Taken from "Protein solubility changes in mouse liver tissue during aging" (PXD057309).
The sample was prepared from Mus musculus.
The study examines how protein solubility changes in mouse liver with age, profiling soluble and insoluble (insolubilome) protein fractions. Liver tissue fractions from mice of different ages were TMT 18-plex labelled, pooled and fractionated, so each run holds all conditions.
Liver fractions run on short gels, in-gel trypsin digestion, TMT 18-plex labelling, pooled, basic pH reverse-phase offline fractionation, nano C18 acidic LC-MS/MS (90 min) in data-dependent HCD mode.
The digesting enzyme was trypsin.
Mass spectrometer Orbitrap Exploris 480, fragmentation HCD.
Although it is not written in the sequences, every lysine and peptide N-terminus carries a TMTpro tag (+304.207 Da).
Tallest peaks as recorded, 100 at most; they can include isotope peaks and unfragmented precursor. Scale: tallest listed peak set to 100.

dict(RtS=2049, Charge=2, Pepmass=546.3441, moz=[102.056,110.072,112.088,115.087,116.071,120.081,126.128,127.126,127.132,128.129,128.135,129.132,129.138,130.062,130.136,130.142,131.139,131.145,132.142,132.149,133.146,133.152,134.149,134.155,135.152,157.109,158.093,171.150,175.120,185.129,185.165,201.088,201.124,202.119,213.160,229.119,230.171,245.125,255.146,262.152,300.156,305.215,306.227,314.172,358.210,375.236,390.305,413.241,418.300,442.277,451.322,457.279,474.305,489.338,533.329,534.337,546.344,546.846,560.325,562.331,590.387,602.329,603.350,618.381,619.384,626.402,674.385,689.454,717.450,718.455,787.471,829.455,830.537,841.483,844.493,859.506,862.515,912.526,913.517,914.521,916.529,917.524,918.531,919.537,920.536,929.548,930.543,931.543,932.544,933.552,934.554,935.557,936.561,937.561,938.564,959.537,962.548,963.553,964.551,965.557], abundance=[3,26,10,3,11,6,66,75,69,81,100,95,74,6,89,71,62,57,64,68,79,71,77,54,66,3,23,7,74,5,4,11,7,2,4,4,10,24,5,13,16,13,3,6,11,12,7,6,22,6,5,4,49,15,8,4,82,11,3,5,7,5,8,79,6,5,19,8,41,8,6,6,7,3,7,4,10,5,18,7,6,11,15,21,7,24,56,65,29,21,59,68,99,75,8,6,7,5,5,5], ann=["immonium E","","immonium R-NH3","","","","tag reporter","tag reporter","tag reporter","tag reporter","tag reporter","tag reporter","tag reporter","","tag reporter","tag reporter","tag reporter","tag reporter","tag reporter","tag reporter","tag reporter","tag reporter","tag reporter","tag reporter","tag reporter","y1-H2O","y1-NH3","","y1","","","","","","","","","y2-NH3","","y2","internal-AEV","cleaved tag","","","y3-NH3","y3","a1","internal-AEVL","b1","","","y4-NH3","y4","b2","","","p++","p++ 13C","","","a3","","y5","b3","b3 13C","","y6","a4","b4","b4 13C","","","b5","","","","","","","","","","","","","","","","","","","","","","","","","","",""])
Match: LAEVLSR
Certainty: secure, 99%
Modified residues: only the fixed ones
Chemical formula: C42[13C]7H87N11[15N]2O14
Theoretical neutral mass: 1090.6671 Da
Explained intensity: 70%
Cleavages seen: 6 of 6
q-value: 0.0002
Measured neutral mass: 1090.674 Da
Residues the ladder does not order: none